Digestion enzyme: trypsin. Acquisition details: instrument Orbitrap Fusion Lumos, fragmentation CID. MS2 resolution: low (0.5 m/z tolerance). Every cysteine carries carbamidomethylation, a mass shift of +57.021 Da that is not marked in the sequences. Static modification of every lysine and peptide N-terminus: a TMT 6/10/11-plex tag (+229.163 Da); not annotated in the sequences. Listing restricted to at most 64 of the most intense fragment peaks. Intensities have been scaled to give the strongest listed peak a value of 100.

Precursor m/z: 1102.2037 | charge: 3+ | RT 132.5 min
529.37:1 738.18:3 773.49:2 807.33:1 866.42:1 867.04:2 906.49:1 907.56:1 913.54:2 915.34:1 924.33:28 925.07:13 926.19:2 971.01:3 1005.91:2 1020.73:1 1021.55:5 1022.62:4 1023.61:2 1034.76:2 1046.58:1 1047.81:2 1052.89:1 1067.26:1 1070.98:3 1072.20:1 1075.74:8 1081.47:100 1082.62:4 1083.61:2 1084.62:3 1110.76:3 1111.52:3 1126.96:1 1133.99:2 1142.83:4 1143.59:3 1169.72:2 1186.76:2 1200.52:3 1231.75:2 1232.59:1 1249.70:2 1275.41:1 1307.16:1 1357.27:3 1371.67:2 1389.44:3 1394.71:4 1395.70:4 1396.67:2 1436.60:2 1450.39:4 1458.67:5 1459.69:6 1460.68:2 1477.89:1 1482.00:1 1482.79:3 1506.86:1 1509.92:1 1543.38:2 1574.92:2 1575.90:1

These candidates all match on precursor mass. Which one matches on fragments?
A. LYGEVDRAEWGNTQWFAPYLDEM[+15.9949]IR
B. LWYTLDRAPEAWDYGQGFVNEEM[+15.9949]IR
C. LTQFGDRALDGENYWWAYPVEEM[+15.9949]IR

Option B, LWYTLDRAPEAWDYGQGFVNEEM[+15.9949]IR.

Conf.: firm
Peak annotations: b10++ at 738.18, b13++ at 924.33, b6 at 1021.55, b6 iso1 at 1022.62, y19++ at 1142.83, b19++ at 1249.70, y12 at 1458.67, y12 iso1 at 1459.69